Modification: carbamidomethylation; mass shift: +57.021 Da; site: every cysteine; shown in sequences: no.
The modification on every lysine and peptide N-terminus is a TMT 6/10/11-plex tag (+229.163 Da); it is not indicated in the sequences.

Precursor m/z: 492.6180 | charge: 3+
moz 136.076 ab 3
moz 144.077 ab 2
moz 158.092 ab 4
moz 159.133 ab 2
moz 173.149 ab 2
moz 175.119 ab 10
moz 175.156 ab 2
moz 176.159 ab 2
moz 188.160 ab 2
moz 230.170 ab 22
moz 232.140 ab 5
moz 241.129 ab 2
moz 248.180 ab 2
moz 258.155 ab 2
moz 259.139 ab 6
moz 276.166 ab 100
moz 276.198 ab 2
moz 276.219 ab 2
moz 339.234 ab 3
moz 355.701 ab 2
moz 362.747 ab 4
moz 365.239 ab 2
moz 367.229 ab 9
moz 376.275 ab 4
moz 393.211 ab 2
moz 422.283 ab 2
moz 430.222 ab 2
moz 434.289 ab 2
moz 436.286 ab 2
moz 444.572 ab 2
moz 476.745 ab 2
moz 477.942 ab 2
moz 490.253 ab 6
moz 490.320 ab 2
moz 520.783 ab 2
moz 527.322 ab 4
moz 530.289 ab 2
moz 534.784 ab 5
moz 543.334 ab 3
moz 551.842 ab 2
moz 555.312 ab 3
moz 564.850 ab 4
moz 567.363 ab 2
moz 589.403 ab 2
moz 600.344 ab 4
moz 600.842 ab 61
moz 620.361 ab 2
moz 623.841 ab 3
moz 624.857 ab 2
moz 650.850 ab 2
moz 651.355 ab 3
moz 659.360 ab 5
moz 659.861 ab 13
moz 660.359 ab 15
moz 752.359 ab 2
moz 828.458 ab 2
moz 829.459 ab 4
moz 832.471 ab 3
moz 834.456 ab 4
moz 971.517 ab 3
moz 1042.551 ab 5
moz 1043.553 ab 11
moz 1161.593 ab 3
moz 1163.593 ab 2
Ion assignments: 175.119 y1 +R; 276.166 y2 +T; 752.359 y6; 555.312 y7(2+) +K; 367.229 b1 +H; 362.747 b2(2+) +K; 436.286 b3(2+) +F; 543.334 b5(2+) +DV; 600.842 b6(2+) +D; 158.092 y1-NH3; 258.155 y2-H2O; 259.139 y2-NH3; 339.234 a1; 620.361 int KFD; 230.170 tag ion
Possible identities:
#1 HKFDVDTR 99%
Modifications: only the fixed ones
Monoisotopic mass: 1474.8298 Da
Error: +1.6 ppm
Cleavages seen: 6 of 7
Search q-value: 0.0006

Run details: The sample was sourced from Arabidopsis thaliana. The sample: material: seedling. Proteins were digested with trypsin. Mass spectrometer Q Exactive, fragmentation HCD.